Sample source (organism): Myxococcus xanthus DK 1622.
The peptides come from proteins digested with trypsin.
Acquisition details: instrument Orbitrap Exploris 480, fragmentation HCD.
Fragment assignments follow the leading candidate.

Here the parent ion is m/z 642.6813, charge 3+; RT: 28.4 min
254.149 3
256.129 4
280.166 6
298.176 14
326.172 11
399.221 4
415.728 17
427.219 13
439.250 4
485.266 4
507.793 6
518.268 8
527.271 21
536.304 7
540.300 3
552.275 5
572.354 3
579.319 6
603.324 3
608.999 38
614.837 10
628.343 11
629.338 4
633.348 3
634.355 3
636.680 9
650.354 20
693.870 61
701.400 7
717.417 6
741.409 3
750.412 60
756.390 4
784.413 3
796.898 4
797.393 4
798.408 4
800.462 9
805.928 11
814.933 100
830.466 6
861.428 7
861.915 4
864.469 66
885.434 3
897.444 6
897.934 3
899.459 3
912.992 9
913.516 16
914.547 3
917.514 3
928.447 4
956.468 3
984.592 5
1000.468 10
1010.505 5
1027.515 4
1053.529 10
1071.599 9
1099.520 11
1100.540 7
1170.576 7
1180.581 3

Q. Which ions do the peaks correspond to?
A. y_14^2 814.933 | y_15^2 864.469 | y_12^2 693.870 | y_13^2 750.412 | y_16^3 608.999 | y_11^2 650.354 | y_6^2 415.728 | b_3 298.176 | b_4 427.219 | y_14-H2O^2 805.928 | PVE internal 326.172 | y_10^2 614.837 | parent-H2O^3 636.680 | y_16^2 912.992 | y_5 701.400 | y_9^2 579.319 | b_3-H2O 280.166 | y_7-NH3 928.447 | y_8-NH3 1027.515 | b_5 540.300 | y_13-H2O^2 741.409

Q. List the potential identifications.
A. TPVELSAALVDEEIRQR
Assignment confidence: almost certain
Likely interfering peptide: IAVDELGEFYK/2 at m/z 642.33, with b_4 399.221 | y_6 756.390 | y_7 885.434 | y_8 1000.468